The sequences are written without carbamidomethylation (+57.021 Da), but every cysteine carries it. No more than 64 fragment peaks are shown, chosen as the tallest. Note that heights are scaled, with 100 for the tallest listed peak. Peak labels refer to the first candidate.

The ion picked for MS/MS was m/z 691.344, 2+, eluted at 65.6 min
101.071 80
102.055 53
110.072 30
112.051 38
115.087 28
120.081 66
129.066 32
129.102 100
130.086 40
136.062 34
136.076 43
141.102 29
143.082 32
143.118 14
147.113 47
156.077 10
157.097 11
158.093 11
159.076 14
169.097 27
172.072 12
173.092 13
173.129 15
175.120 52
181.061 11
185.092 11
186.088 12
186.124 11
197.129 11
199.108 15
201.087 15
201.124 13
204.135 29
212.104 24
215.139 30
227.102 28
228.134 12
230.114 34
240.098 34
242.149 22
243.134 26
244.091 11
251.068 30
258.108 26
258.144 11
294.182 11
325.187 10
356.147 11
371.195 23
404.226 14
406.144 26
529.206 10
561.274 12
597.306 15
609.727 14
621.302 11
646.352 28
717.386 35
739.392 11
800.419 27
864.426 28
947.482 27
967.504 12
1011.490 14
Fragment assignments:
175.120  y1
404.226  y3
646.352  y5
717.386  y6
864.426  y7
1011.490  y8
243.134  b2
371.195  b3
158.093  y1-NH3
561.274  y9-H2O 2+
215.139  a2
101.071  Imm-Q
102.055  Imm-E
120.081  Imm-F
Sequence: LEQFM[+15.9949]ALETQR, probability 0.99
PTMs: oxidation on M5; Elemental formula: C59H96N16O20S; Calculated mass: 1380.6708 Da; Species: Chlorella vulgaris; Measured neutral mass: 1380.673 Da; Order not shown by the fragments: L1-E2, L7-E8, T9-Q10

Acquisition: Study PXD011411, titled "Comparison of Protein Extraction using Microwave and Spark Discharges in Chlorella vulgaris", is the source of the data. Species sampled: Chlorella vulgaris. The sample: material: whole cells; treatment: spark discharge; extract: pellet; time: directly processed. The sample was digested using trypsin. Instrument: Q Exactive (fragmentation by HCD).